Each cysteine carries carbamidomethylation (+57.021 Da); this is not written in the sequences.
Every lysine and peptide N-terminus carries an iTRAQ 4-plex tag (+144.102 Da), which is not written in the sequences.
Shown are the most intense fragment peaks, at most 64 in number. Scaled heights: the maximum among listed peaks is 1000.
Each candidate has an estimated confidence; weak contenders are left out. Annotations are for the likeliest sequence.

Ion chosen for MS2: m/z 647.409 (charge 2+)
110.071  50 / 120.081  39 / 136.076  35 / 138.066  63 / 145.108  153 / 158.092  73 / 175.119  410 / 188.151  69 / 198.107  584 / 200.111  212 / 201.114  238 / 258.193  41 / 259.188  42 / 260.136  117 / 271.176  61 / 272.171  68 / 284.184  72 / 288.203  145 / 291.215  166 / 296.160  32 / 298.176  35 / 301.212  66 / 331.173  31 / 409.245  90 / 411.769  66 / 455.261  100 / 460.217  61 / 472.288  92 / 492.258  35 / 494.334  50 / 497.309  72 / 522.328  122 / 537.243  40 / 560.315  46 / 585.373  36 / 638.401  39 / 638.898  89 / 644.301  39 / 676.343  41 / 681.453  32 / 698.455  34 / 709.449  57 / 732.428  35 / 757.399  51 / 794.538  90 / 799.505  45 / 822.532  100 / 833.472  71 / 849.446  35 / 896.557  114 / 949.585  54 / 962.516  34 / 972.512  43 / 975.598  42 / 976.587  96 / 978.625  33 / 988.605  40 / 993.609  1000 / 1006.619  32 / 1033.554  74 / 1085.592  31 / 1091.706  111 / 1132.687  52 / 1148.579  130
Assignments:
  145.108 intact tag
  158.092 y1-NH3
  175.119 y1
  271.176 y2-NH3
  284.184 y5-H2O++
  288.203 y2
  296.160 internal PPT
  298.176 internal LPS
  301.212 b1
  409.245 internal PPTI
  411.769 b6++
  455.261 y4-NH3
  472.288 y4
  497.309 y9++
  522.328 internal PPTIL
  585.373 y5
  638.401 prec-H2O++
  638.898 prec-NH3++
  681.453 a5
  698.455 y6
  709.449 b5
  794.538 a6
  799.505 y7
  822.532 b6
  896.557 y8
  975.598 y9-H2O
  976.587 y9-NH3
  978.625 a8
  988.605 b8-H2O
  993.609 y9
  1006.619 b8
Sequence: RPPTILPSLR, almost certain, 99%
Mods: only the fixed ones | Molecular formula: C56[13C]3H104N17[15N]O14 | Explained intensity: 55% | Cleavages seen: 8 of 9 | Protein's organism: Mus musculus | Neutral mass: 1292.803 Da

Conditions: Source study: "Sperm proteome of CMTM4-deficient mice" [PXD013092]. Origin (species): Mus musculus. enzyme=trypsin. Mass spectrometer used: Q Exactive.